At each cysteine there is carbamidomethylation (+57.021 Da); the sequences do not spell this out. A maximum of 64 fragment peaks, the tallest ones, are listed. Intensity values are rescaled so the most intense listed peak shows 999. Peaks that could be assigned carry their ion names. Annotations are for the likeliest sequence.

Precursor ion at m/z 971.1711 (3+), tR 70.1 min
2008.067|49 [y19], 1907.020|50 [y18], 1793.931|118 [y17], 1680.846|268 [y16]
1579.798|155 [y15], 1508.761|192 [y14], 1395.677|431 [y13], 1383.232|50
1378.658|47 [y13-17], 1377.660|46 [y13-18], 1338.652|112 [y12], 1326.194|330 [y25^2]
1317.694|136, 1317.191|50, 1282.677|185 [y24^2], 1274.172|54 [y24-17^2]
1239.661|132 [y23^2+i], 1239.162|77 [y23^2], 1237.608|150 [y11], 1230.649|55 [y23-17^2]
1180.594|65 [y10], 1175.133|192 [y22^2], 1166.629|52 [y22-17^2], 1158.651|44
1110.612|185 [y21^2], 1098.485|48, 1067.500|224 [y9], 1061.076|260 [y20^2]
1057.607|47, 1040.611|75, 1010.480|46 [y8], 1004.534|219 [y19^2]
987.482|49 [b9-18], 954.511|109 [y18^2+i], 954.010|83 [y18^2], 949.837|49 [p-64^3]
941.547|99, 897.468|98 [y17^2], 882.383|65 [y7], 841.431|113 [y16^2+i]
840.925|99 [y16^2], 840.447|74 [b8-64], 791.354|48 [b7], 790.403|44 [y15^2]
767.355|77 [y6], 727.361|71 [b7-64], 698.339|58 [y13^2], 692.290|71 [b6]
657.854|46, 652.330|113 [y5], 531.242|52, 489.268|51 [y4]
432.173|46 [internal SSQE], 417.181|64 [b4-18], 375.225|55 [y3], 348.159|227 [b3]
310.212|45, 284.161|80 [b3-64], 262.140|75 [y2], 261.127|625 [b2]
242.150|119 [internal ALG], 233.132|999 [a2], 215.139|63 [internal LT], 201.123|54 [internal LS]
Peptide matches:
#1 M[+15.9949]LSSQEVLTLITALGTGIGKDDYNLDK [high]
Mods: oxidation on M1 | Formula: C126H211N31O45S | Calculated mass: 2910.4896 Da | Explained intensity: 91% | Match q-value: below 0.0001 | From protein: DNA gyrase subunit B (gyrB, Q0KFR6) | Residues: 489-515 | Organism: Cupriavidus necator | Stretches of unproven order: M1-L2, D26-K27

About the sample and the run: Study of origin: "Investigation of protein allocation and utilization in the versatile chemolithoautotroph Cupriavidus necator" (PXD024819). The sample was sourced from Cupriavidus necator H16. Conditions of this sample: strain: H16 (DSM 428); genome: GCA_000009285.2; material: whole cells; setting: chemostat steady state; medium: minimal medium, ammonium limitation (fructose carbon source); dilution rate: 0.25 per hour. Protein digestion was performed with trypsin. Measured on Q Exactive HF (HCD).